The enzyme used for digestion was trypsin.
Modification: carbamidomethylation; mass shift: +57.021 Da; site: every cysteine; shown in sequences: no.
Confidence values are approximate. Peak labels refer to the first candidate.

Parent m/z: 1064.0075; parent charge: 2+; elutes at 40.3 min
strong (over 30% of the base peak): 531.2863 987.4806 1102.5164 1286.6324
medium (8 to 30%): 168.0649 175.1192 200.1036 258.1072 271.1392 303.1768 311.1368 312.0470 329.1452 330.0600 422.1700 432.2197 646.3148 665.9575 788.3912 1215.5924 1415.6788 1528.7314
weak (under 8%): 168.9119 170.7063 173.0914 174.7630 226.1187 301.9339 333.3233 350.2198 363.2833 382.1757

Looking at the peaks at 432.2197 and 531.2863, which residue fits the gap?
Peak-to-peak difference 99.0666; matches valine (V), residue mass 99.0684.

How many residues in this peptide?
The peptide is 22 residues long.

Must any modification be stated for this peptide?
No modifications to list.

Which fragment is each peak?
- y(1), 175.1192
- y(2), 303.1768
- y(3), 432.2197
- y(4), 531.2863
- y(5), 646.3148
- y(7), 788.3912
- y(9), 987.4806
- y(10), 1102.5164
- y(11), 1215.5924
- y(12), 1286.6324
- y(15), 1528.7314
- b(3), 271.1392
- b(5)-NH3, 382.1757
- internal-AQ, 200.1036
- internal-EQ, 258.1072
- internal-AGEA, 329.1452

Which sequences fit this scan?
AAQAGEANGAALDAQAADVEQR (99%)

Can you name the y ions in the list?
y1, y2, y3, y4, y5, y7, y9, y10, y11, y12 and y15.

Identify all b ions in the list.
b3.